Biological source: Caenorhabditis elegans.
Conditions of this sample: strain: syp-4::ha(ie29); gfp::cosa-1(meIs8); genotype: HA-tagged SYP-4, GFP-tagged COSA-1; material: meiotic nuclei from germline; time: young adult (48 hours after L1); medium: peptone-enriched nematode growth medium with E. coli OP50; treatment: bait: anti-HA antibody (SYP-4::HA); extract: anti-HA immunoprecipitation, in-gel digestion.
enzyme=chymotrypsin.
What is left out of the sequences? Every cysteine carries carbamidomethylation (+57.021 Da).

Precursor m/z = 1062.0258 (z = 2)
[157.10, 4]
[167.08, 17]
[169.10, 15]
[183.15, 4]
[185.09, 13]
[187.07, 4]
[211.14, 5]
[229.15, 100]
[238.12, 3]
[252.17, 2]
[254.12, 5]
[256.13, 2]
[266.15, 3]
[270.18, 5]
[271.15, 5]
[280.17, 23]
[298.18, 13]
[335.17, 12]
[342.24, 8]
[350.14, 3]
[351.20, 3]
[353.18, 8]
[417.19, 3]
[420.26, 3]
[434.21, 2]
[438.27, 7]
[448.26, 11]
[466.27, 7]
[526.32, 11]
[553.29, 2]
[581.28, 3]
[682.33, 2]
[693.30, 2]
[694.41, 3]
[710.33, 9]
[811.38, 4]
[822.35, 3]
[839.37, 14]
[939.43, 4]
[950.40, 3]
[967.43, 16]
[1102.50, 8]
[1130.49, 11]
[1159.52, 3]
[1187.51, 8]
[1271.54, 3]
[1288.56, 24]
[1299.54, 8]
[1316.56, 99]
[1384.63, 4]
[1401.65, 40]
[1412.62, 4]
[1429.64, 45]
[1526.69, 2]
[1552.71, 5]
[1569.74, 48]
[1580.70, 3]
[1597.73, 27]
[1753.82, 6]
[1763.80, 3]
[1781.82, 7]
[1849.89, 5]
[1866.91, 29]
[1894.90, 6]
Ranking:
- NRYFEEQYGELPAPSLPL (prob. 0.99)
Modifications: none | Chemical formula: C98H143N23O30 | Monoisotopic mass: 2122.0371 Da | Mass error: -0.0 ppm | Matched intensity: 92% | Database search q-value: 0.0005
Fragment assignments:
| m/z | ion |
|---|---|
| 229.15 | y2 +PL |
| 342.24 | y3 +L |
| 526.32 | y5 +PS |
| 694.41 | y7 +PA |
| 271.15 | b2 +NR |
| 434.21 | b3 +Y |
| 581.28 | b4 +F |
| 710.33 | b5 +E |
| 839.37 | b6 +E |
| 967.43 | b7 +Q |
| 1130.49 | b8 +Y |
| 1187.51 | b9 +G |
| 1316.56 | b10 +E |
| 1429.64 | b11 +L |
| 1526.69 | b12 +P |
| 1597.73 | b13 +A |
| 1781.82 | b15 +PS |
| 1894.90 | b16 +L |
| 211.14 | y2-H2O |
| 254.12 | b2-NH3 |
| 417.19 | b3-NH3 |
| 693.30 | b5-NH3 |
| 822.35 | b6-NH3 |
| 950.40 | b7-NH3 |
| 1299.54 | b10-NH3 |
| 1412.62 | b11-NH3 |
| 1580.70 | b13-NH3 |
| 1763.80 | b15-H2O |
| 939.43 | b16-NH3^2 |
| 553.29 | a4 |
| 682.33 | a5 |
| 811.38 | a6 |
| 1102.50 | a8 |
| 1159.52 | a9 |
| 1288.56 | a10 |
| 1401.65 | a11 |
| 1569.74 | a13 |
| 1753.82 | a15 |
| 1866.91 | a16 |
| 157.10 | int PS-CO |
| 167.08 | int PS-H2O |
| 169.10 | int PA |
| 185.09 | int PS |
| 187.07 | int GE |
| 238.12 | int APS-H2O |
| 256.13 | int APS |
| 266.15 | int PAP |
| 280.17 | int PSL-H2O |
| 298.18 | int PSL |
| 350.14 | int YGE |
| 353.18 | int PAPS |
| 466.27 | int PAPSL |